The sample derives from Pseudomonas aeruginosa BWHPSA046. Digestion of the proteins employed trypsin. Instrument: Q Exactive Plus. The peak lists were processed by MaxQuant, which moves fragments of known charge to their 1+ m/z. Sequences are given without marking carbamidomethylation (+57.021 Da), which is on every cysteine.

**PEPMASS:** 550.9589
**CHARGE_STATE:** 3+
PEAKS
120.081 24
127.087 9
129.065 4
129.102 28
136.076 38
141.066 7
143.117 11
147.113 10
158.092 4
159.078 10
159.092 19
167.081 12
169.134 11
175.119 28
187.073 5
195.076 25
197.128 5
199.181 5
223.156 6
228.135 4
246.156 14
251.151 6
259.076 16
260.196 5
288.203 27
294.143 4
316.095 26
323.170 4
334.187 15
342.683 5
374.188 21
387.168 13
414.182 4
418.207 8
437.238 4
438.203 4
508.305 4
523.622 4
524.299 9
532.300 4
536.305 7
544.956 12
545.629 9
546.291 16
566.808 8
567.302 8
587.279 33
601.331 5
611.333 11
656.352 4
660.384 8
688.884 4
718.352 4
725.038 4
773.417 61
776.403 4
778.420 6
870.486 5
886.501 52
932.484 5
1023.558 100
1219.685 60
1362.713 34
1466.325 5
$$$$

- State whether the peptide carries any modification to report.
  Yes, the peptide bears oxidation on M2.

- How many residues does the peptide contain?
  Its length is 14 residues.

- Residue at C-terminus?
  R, arginine.

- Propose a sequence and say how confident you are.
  {"QM[+15.9949]GVPVHINIEEIR": "99%"}

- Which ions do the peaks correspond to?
  1023.56 (y8) | 773.42 (y6) | 1219.69 (y10) | 886.50 (y7) | 175.12 (y1) | 288.20 (y2) | 316.10 (b3-NH3) | 374.19 (b7-H2O^2) | 546.29 (y4) | 259.08 (b2-NH3) | 334.19 (internal-PVH) | 544.96 (prec-H2O^3) | 169.13 (internal-VP-CO) | 223.16 (internal-HI-CO) | 251.15 (internal-HI) | 197.13 (internal-VP) | 601.33 (y10-H2O^2) | 158.09 (y1-NH3) | 414.18 (b4-H2O) | 228.14 (internal-IN)